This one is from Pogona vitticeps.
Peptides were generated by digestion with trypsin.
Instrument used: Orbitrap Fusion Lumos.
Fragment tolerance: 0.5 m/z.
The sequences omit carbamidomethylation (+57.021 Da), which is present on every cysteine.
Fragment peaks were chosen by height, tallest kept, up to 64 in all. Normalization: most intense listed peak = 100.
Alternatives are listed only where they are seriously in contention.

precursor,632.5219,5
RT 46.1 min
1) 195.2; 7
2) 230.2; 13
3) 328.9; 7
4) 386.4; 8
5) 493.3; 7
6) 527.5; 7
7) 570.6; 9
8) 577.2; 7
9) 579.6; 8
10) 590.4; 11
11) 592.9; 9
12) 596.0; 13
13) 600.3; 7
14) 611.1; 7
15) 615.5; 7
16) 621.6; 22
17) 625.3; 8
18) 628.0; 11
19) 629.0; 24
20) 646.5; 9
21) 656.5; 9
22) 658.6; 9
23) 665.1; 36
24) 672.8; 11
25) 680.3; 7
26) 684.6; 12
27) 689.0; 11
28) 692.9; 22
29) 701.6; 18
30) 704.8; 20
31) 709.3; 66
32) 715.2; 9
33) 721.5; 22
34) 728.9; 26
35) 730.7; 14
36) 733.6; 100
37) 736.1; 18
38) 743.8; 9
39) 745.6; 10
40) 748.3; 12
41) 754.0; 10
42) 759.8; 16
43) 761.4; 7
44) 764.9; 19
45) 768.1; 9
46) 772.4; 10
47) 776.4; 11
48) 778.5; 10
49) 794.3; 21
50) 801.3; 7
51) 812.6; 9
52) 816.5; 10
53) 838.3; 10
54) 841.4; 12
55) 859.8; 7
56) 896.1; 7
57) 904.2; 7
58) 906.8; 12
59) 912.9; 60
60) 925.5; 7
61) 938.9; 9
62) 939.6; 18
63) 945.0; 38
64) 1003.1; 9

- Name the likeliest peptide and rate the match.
  1) TQPPPIRNLHQSNFSLSGAQVDDNNPRR: 99%

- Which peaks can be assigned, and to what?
  y(24)³⁺: 912.9
y(25)³⁺: 945.0
y(12)²⁺: 665.1
precursor-H2O⁵⁺: 629.0
y(13)²⁺: 721.5
y(14)²⁺: 764.9
b(2): 230.2
y(15)²⁺: 838.3
b(7)-H2O: 772.4
y(5): 656.5
y(18)²⁺: 1003.1
y(10)²⁺: 592.9
y(6)²⁺: 386.4
b(16)³⁺: 611.1
y(5)²⁺: 328.9
b(15)²⁺: 859.8